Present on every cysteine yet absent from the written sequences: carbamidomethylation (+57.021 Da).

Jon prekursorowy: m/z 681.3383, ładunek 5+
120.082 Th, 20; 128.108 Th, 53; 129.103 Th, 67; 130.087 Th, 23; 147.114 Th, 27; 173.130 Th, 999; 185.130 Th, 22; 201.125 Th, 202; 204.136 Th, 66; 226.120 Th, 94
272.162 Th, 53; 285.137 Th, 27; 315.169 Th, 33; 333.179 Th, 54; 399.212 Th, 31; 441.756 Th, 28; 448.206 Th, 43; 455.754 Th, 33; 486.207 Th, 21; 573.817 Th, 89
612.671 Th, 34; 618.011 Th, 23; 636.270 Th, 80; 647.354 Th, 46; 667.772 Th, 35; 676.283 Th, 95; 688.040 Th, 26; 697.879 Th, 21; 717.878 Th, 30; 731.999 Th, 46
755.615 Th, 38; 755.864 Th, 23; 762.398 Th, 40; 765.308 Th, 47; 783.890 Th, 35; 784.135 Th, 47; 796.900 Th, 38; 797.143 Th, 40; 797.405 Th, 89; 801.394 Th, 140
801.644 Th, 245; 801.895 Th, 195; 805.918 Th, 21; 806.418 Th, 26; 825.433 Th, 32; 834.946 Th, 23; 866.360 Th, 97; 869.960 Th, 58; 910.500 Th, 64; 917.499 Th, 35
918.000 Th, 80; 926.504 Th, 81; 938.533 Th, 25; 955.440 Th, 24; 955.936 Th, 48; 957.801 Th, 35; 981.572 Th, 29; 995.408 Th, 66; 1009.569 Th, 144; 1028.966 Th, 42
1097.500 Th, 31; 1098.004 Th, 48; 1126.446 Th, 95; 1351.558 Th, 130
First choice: SIAIMRPNNLVHFTESKLPQMETEGMDEGK [almost certain]
Modified residues: none
Chemical formula: C145H236N40O48S3
Intensity explained: 57%
Bonds covered: 15 of 29
Neutral mass: 3401.655 Da
Order not fixed by the main ion series: S1-I2, I4-V11, T14-L18, P19-Q20, G25-M26
Annotation: 147.114: y1; 204.136: y2; 333.179: y3; 448.206: y4; 636.270: y6; 765.308: y7; 866.360: y8; 995.408: y9; 1126.446: y10; 1351.558: y12; 676.283: y12²⁺; 955.440: y17²⁺; 1028.966: y18²⁺; 1097.500: y19²⁺; 731.999: y19³⁺; 201.125: b2; 272.162: b3; 129.103: y1-H2O; 130.087: y1-NH3; 315.169: y3-H2O; 667.772: y12-NH3²⁺; 173.130: a2; 185.130: int(IA); 226.120: int(PQ); 285.137: int(HF); 486.207: int(PQME); 120.082: imm(F); 955.936: y17²⁺ 13C; 1098.004: y19²⁺ 13C

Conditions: The protein sample was treated with trypsin for digestion. Acquisition details: instrument Orbitrap Exploris 480, fragmentation HCD.